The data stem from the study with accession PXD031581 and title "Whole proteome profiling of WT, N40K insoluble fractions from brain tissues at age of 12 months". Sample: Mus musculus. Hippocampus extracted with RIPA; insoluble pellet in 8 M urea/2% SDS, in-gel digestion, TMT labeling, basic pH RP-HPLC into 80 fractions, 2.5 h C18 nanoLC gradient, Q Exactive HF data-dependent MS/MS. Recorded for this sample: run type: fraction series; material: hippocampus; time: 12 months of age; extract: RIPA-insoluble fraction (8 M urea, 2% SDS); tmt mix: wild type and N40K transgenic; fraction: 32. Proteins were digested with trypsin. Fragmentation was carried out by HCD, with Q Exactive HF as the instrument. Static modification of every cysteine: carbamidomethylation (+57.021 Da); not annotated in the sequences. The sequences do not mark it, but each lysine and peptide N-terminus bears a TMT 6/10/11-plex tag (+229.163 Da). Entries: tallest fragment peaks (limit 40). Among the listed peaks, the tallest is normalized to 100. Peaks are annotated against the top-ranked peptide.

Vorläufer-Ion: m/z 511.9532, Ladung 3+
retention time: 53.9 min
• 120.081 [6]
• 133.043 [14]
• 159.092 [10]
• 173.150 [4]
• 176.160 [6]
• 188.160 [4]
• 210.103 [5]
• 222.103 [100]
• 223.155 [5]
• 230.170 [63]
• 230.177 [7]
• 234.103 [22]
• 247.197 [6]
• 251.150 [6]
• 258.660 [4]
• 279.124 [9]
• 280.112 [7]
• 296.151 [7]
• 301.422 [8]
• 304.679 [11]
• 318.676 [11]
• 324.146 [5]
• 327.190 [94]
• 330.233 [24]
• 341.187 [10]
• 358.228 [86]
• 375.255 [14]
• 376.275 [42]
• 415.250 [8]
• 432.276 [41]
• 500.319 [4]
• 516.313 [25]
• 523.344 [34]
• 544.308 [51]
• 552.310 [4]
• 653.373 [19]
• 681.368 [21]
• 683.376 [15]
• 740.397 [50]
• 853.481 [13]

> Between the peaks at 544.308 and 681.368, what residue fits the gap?
Observed 137.060, residue mass 137.059, matched to histidine (H).

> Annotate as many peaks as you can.
376.275 is y1+, 523.344 is y2+, 683.376 is y3+, 740.397 is y4+, 853.481 is y5+, 358.228 is b1+, 544.308 is b2+, 681.368 is b3+, 341.187 is b3++, 330.233 is a1+, 516.313 is a2+, 653.373 is a3+, 223.155 is internal-HL-CO, 251.150 is internal-HL, 296.151 is internal-WH-CO, 324.146 is internal-WH, 120.081 is imm. F, 133.043 is imm. C(cam), 159.092 is imm. W, 230.170 is whole tag

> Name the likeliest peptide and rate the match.
QWHLGCFK
Chance of being right: 99%

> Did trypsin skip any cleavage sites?
There are none.

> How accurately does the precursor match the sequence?
That is an error of +3.2 ppm, since the calculated m/z is 511.9515.

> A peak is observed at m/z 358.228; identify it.
For m/z 358.228, the assignment is b1+: the first residue (Q), charge 1+.

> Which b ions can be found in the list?
b1, b2 and b3.